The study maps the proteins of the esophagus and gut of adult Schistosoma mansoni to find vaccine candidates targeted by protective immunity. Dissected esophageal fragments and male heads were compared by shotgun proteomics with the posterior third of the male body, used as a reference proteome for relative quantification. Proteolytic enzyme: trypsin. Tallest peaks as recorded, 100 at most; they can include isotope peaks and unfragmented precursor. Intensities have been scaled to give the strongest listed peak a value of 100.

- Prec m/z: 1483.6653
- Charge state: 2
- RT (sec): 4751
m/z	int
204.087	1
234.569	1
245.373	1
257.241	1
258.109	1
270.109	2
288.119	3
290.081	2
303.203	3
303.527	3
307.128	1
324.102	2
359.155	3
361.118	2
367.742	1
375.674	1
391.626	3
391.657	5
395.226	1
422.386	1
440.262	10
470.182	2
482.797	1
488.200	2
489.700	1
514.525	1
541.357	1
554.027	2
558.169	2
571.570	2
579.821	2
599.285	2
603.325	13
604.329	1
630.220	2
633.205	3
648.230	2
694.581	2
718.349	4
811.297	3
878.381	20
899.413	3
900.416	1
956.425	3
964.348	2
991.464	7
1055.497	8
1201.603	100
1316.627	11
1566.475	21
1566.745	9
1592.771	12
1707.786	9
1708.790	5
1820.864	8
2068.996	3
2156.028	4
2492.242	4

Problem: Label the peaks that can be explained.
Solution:
| m/z | ion |
|---|---|
| 1201.603 | y10 |
| 878.381 | y7 |
| 603.325 | y5 |
| 1592.771 | y13 |
| 1316.627 | y11 |
| 440.262 | y4 |
| 1707.786 | y14 |
| 1820.864 | y15 |
| 991.464 | y8 |
| 1708.790 | y14 isotope |
| 2156.028 | y18 |
| 718.349 | y6 |
| 2068.996 | y17 |
| 303.203 | y3 |
| 811.297 | b7 |
| 288.119 | b3 |
| 359.155 | b4 |
| 324.102 | int. C(+57.02)Y |
| 630.220 | b6-H2O |
| 361.118 | int. AEC(+57.02) |
| 599.285 | int. PLIC(+57.02)D |
| 488.200 | b5 |
| 648.230 | b6 |
| 270.109 | b3-H2O |
| 470.182 | b5-H2O |
| 290.081 | int. EC(+57.02) |
| 258.109 | int. GEA |
| 604.329 | y5 isotope |

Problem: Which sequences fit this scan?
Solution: TGEAEC(+57.02)YSTFIDYLDPLIC(+57.02)DYHGVK
Reliability: 0.99

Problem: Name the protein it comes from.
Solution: Taurocyamine kinase (Smp_194770, P16641), residues 457 to 481 (shared; other genes: 1).